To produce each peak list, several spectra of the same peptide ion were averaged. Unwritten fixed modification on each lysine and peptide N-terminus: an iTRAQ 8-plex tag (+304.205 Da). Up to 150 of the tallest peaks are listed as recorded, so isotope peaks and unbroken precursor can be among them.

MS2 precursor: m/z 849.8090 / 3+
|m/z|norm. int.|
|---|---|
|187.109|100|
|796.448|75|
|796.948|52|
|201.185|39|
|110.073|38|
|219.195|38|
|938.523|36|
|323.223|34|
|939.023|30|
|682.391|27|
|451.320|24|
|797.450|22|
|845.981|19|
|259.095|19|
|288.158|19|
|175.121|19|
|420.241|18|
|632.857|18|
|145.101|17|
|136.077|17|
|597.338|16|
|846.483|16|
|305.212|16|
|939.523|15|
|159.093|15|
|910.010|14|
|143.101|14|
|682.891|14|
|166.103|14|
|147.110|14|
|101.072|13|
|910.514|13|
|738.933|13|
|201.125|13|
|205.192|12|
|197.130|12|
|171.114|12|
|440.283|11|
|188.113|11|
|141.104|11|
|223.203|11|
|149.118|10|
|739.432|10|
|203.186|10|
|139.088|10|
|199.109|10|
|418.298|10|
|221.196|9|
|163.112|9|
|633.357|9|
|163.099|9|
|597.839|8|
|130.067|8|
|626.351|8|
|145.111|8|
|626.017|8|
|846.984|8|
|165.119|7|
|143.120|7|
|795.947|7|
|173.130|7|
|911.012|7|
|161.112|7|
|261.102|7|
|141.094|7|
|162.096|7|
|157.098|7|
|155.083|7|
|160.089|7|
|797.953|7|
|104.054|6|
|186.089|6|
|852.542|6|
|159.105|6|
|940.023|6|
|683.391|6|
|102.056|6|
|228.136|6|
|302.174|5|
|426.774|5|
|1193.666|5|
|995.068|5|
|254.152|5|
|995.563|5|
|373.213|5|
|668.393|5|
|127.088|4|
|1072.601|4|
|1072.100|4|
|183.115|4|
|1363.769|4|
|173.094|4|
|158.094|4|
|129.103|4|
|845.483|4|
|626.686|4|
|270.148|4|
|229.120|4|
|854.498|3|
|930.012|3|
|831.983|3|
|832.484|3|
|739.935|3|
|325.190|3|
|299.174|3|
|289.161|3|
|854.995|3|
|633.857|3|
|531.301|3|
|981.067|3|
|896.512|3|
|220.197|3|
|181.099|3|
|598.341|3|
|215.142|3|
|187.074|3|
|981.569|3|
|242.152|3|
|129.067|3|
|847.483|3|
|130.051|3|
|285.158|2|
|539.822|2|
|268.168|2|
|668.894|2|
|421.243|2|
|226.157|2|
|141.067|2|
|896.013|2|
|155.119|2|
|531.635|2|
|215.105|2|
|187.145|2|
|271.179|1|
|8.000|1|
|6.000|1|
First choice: DKPEDAVLDVQGIATVTPA 0.99
Molecular formula: C98[13C]14H187N27[15N]2O37
Monoisotopic mass: 2546.4053 Da
Intensity explained: 50%
Bonds covered: 14 of 18
Organism: Escherichia coli
Fragment assignments: 101.07 -> immonium Q | 102.06 -> immonium E | 187.11 -> y2 | 188.11 -> y2 13C | 242.15 -> internal-GIA | 270.15 -> y3-H2O | 285.16 -> internal-VQG | 288.16 -> y3 | 289.16 -> y3 13C | 299.17 -> internal-QGI | 302.17 -> internal-TVT | 305.21 -> tag ion | 373.21 -> internal-ATVT | 420.24 -> b1 | 421.24 -> b1 13C | 426.77 -> b2(2+) | 539.82 -> b4(2+) | 597.34 -> b5(2+) | 597.84 -> b5(2+) 13C | 598.34 -> b5(2+) 13C2 | 632.86 -> b6(2+) | 633.36 -> b6(2+) 13C | 633.86 -> b6(2+) 13C2 | 682.39 -> b7(2+) | 682.89 -> b7(2+) 13C | 683.39 -> b7(2+) 13C2 | 738.93 -> b8(2+) | 739.43 -> b8(2+) 13C | 739.94 -> b8(2+) 13C2 | 796.45 -> b9(2+) | 796.95 -> b9(2+) 13C | 797.45 -> b9(2+) 13C2 | 797.95 -> b9(2+) 13C3 | 845.98 -> b10(2+) | 846.48 -> b10(2+) 13C | 846.98 -> b10(2+) 13C2 | 847.48 -> b10(2+) 13C3 | 852.54 -> b2 | 910.01 -> b11(2+) | 910.51 -> b11(2+) 13C | 911.01 -> b11(2+) 13C2 | 930.01 -> b12-NH3(2+) | 938.52 -> b12(2+) | 939.02 -> b12(2+) 13C | 939.52 -> b12(2+) 13C2 | 940.02 -> b12(2+) 13C3 | 995.07 -> b13(2+) | 995.56 -> b13(2+) 13C | 1072.10 -> b15-H2O(2+) | 1072.60 -> b15-H2O(2+) 13C | 1193.67 -> b5 | 1363.77 -> b7

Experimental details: Sample from Escherichia coli. Fragmented using HCD.